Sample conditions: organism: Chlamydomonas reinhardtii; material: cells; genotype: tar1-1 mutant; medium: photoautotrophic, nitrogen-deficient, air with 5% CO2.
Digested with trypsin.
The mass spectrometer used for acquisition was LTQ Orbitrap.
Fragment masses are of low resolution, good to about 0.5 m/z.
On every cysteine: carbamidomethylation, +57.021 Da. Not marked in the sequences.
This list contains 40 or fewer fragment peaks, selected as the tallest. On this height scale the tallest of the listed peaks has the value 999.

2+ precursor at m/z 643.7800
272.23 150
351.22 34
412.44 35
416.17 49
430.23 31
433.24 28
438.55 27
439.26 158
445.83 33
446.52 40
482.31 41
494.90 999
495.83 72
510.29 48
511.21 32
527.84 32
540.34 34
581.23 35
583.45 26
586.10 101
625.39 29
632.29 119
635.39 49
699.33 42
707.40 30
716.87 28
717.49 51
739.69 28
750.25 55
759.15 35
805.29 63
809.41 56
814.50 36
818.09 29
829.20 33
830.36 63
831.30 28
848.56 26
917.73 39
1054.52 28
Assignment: SLPALS(+79.97)GAAS(+79.97)PR
Posterior probability: 90%
Competing matches: S(+79.97)LPALSGAAS(+79.97)PR 5%
These differ only in where the modification sits.
Modified residues: phosphorylation on S6 and phosphorylation on S10; Matched intensity: 64%; Cleavages seen: 5 of 11; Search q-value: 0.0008; Precursor neutral mass: 1285.545 Da; Order not fixed by the main ion series: S1-L5, S6-G7, P11-R12
Marked peaks, assuming the first:
272.23 150 y2+
351.22 34 b4-H2O+
412.44 35 ?
416.17 49 ?
430.23 31 ?
433.24 28 ?
438.55 27 ?
439.26 158 y3+
445.83 33 ?
446.52 40 ?
482.31 41 b5+
494.90 999 y10-H3PO4++
495.83 72 ?
510.29 48 y4+
511.21 32 ?
527.84 32 ?
540.34 34 y6-H3PO4+
581.23 35 y5+
583.45 26 ?
586.10 101 ?
625.39 29 ?
632.29 119 b6-NH3+
635.39 49 ?
699.33 42 ?
707.40 30 y7-H3PO4+
716.87 28 ?
717.49 51 ?
739.69 28 ?
750.25 55 ?
759.15 35 ?
805.29 63 y7+
809.41 56 ?
814.50 36 ?
818.09 29 ?
829.20 33 ?
830.36 63 b9-H2O+
831.30 28 b9-H2O+ iso1
848.56 26 b9+
917.73 39 ?
1054.52 28 ?